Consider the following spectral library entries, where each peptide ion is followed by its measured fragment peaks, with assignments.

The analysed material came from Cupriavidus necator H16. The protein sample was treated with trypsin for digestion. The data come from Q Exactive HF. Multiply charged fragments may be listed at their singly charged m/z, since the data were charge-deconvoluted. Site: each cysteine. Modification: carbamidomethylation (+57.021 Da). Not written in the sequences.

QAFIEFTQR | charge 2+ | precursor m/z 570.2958
101.072 [28%](a1)  102.055 [3%](imm. E)  104.053 [6%]  110.072 [11%]
120.081 [60%](imm. F)  127.086 [4%]  129.103 [19%]  130.086 [12%]
136.076 [49%]  146.060 [7%]  147.113 [22%]  154.098 [25%]
155.082 [23%]  158.092 [3%](y1-NH3)  172.108 [20%](a2)  175.119 [21%](y1)
177.102 [3%]  182.093 [30%](b2-H2O)  183.076 [4%](b2-NH3)  186.123 [6%]
191.082 [7%]  200.103 [9%](b2)  206.081 [5%]  211.316 [11%]
213.088 [3%]  214.119 [3%]  215.139 [4%]  230.114 [4%]
233.092 [8%]  233.165 [13%]  241.081 [3%]  243.134 [7%]
246.091 [11%]  246.181 [11%]  251.074 [5%]  251.103 [100%]
258.108 [6%]  261.158 [4%]  279.097 [6%]  296.123 [4%]
303.176 [4%](y2)  329.160 [8%](b3-H2O)  330.144 [5%](b3-NH3)  343.199 [7%]
347.171 [6%](b3)  354.166 [5%]  359.175 [7%]  360.224 [13%]
404.223 [6%](y3)  415.231 [3%]  491.268 [12%]  551.294 [20%](y4)
561.285 [3%](prec-H2O 2+)  604.349 [9%]  641.558 [4%]  662.321 [4%](y5-H2O)
680.336 [35%](y5)  733.386 [9%]  793.420 [19%](y6)  844.424 [6%]
861.447 [5%]  940.494 [16%](y7)  941.481 [6%]  1011.518 [4%](y8)
ID confidence: 99%

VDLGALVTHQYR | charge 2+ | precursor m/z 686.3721
101.071 [20%](imm. Q)  102.055 [17%]  110.072 [100%](imm. H)  113.071 [53%]
120.081 [23%]  129.102 [48%]  136.076 [29%](imm. Y)  141.102 [19%]
147.113 [24%]  151.818 [11%]  159.078 [11%]  159.092 [16%]
169.098 [17%]  171.113 [11%](LG internal)  175.120 [54%](y1)  187.071 [19%]
187.108 [15%](a2)  197.127 [15%]  201.124 [29%](VT internal)  215.103 [30%](b2)
227.158 [12%]  229.116 [13%](DL internal)  242.151 [19%](LGA internal)  286.139 [27%](DLG internal)
290.153 [22%]  357.177 [17%](DLGA internal)  466.241 [15%](y3)  565.952 [12%]
670.285 [11%]  704.345 [38%](y5)  803.413 [27%](y6)  814.848 [12%]
916.496 [18%](y7)  1044.555 [19%](y9)  1239.950 [14%]
ID confidence: 99%

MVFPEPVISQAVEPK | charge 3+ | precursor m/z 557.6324
101.071 [13%](imm. Q)  102.055 [29%](imm. E)  104.053 [17%](imm. M)  105.066 [14%]
115.008 [10%]  120.081 [58%](imm. F)  129.066 [13%]  129.102 [39%](y1-H2O)
130.086 [12%](y1-NH3)  133.389 [10%]  147.113 [20%](y1)  158.100 [29%]
159.091 [18%]  169.133 [32%]  175.119 [33%]  197.128 [27%]
199.071 [14%]  199.107 [13%]  200.102 [15%]  201.123 [13%]
201.164 [11%]  203.121 [79%](a2)  216.098 [31%]  226.156 [19%](y2-H2O)
227.104 [49%]  231.116 [30%](b2)  244.166 [100%](y2)  245.127 [18%]
289.160 [13%]  305.219 [33%]  324.154 [19%](PEP internal)  355.198 [33%](y3-H2O)
356.157 [24%]  373.181 [26%]  374.171 [22%](FPE internal)  378.185 [18%](b3)
389.731 [13%]  423.225 [22%](PEPV internal)  444.257 [24%]  472.252 [34%]
543.315 [25%](y5)  604.277 [14%](b5)  758.409 [30%](y7)  871.492 [17%](y8)
ID confidence: 99%

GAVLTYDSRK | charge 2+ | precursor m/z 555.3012
101.072 [13%](a2)  114.321 [11%]  129.066 [17%](b2)  129.102 [34%](y1-H2O)
183.113 [36%]  185.165 [24%]  211.870 [50%]  228.135 [100%](b3)
262.049 [10%]  262.149 [10%]  390.245 [39%](y3)  505.271 [14%](y4)
641.281 [14%]  668.338 [28%](y5)  769.380 [64%](y6)  882.462 [36%](y7)
976.690 [14%]
ID confidence: 99%

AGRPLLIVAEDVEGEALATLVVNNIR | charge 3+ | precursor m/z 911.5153
102.055 [20%](imm. E)  112.050 [6%]  120.081 [13%]  129.102 [11%]
155.081 [7%](AT-H2O internal)  160.897 [8%]  169.062 [9%](EG-H2O internal)  171.113 [9%](VA internal)
173.092 [12%](AT internal)  175.119 [37%](y1)  185.126 [9%](AL internal)  187.072 [16%](EG internal)
187.108 [14%](DV-CO internal)  201.087 [21%](AE internal)  211.718 [26%]  213.088 [8%]
213.159 [9%](IV internal)  215.103 [12%](DV internal)  229.120 [11%]  234.161 [8%]
258.109 [18%](GEA internal)  285.166 [14%](b3)  288.201 [10%](y2)  298.105 [11%](AED-H2O internal)
310.158 [8%]  316.113 [41%](AED internal)  344.144 [10%](EDV internal)  415.182 [15%](VAED internal)
516.291 [44%](y4)  608.386 [16%](b6)  615.355 [58%](y5)  714.429 [90%](y6)
721.474 [47%](b7)  820.537 [46%](b8)  827.506 [37%](y7)  865.348 [8%]
891.574 [16%](b9)  928.555 [74%](y8)  981.560 [9%]  999.592 [100%](y9)
1112.679 [26%](y10)  1135.644 [52%](b11)  1183.720 [17%](y11)  1234.708 [13%](b12)
1363.752 [19%](b13)  1364.731 [9%]  1369.764 [11%](y13)  1370.795 [9%]
1420.769 [10%](b14)  1421.804 [7%]  1620.882 [10%](b16)  2499.493 [8%]
ID confidence: 99%